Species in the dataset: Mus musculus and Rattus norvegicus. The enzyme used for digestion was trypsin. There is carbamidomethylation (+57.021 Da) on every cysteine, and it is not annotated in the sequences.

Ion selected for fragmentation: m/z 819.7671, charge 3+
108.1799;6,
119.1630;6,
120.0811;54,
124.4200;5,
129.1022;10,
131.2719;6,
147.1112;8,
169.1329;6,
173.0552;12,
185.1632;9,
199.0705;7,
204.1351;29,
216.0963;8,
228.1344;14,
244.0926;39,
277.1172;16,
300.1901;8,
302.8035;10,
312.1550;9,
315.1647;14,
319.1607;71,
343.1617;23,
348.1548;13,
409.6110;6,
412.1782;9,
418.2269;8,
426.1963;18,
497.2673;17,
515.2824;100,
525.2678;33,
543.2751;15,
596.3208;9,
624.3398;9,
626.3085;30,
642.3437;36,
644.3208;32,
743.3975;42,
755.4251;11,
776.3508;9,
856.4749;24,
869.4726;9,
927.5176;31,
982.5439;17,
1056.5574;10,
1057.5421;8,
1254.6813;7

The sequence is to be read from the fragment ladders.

At charge 3+, a precursor m/z of 819.7671 gives a neutral mass of 2456.279 Da.

y series, read from the C-terminus, starting from water plus a proton (19.018):
y1 147.1112: +128.0934 = K
y2 204.1351: +57.0239 = G
y3 319.1607: +115.0256 = perhaps D
y4 418.2269: +99.0662 = V
y5 515.2824: +97.0555 = P
y6 644.3208: +129.0384 = E
y7 743.3975: +99.0767 = V
y8 856.4749: +113.0774 = L/I
y9 927.5176: +71.0427 = A
y10 1056.5574: +129.0398 = E
Last y ion to whole peptide (MH+): 1400.73 = residues left unassigned

The b-ion series, read from the N-terminus, with a start of 1.007 (one proton):
b2 173.0552: +172.0479 = a gap that could be D + G
b3 244.0926: +71.0374 = A
b4 343.1617: +99.0691 = V
b6 543.2751: +200.1134 = a gap that could be L/I + S, or T + V
b7 642.3437: +99.0686 = V
b8 755.4251: +113.0814 = L/I
b9 869.4726: +114.0475 = N
b10 982.5439: +113.0713 = L/I

From b 982.5439, y 1056.5574 and the neutral mass: 419.19 = residues left unassigned

Combined: {172.0479}AV{200.1134}VLNL{419.19}EALVEPV{115.0256}GK. These steps give only the mass of each gap. I and L are not distinguished.

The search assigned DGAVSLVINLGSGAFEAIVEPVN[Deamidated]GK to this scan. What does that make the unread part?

172.0479 Da is DG, whose residues add up to 172.048.
200.1134 Da is SL, whose residues add up to 200.116.
419.19 Da is GSGAF, whose residues add up to 419.180.
115.0256 Da is N[Deamidated], whose residues add up to 115.027.
The peptide's calculated mass is 2456.280 Da.

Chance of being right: 99%
Labelled peaks: 120.0811 -> imm F; 129.1022 -> y1-H2O; 147.1112 -> y1; 173.0552 -> b2; 204.1351 -> y2; 216.0963 -> a3; 228.1344 -> int. IN; 244.0926 -> b3; 277.1172 -> int. FE; 300.1901 -> int. VSL; 312.1550 -> int. PVN[Deamidated]; 315.1647 -> a4; 319.1607 -> y3; 343.1617 -> b4; 348.1548 -> int. AFE; 412.1782 -> b5-H2O; 418.2269 -> y4; 515.2824 -> y5; 525.2678 -> b6-H2O; 543.2751 -> b6; 624.3398 -> b7-H2O; 626.3085 -> y6-H2O; 642.3437 -> b7; 644.3208 -> y6; 743.3975 -> y7; 755.4251 -> b8; 856.4749 -> y8; 869.4726 -> b9; 927.5176 -> y9; 982.5439 -> b10; 1056.5574 -> y10; 1254.6813 -> b14